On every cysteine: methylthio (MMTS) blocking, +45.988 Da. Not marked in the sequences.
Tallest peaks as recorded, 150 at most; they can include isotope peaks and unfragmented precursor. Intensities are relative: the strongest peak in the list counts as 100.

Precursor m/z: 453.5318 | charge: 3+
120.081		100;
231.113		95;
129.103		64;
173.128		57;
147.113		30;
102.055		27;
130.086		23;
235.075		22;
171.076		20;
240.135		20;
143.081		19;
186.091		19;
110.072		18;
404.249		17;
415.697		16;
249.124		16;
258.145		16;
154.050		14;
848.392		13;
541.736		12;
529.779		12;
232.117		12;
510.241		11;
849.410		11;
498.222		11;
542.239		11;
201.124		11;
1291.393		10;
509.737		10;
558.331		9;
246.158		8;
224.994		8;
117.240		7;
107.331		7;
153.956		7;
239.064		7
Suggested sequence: EFSM(ox)EDAEKEK (near certain)
Elemental formula: C56H87N13O24S
Theoretical neutral mass: 1357.5708 Da
Precursor error: +2.1 ppm
Explained intensity: 49%
Bonds covered: 5 of 10
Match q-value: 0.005
Species: Diaphorina citri
Neutral mass: 1357.574 Da
Fragment ions:
ion	m/z
a_1	102.055
immonium F	120.081
y_1-H2O	129.103
y_1-NH3	130.086
y_1	147.113
a_2	249.124
y_2-H2O	258.145
y_3	404.249
y_7-H2O 2+	415.697
y_8 2+	498.222
y_9-CH4SO 2+	509.737
y_9-CH4SO 2+ isotope	510.241
y_9 2+	541.736
y_9 2+ isotope	542.239
y_7	848.392

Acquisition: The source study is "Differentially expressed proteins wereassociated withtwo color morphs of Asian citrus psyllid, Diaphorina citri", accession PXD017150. Source organism: Diaphorina citri. Protease used: trypsin. MS instrument: Q Exactive.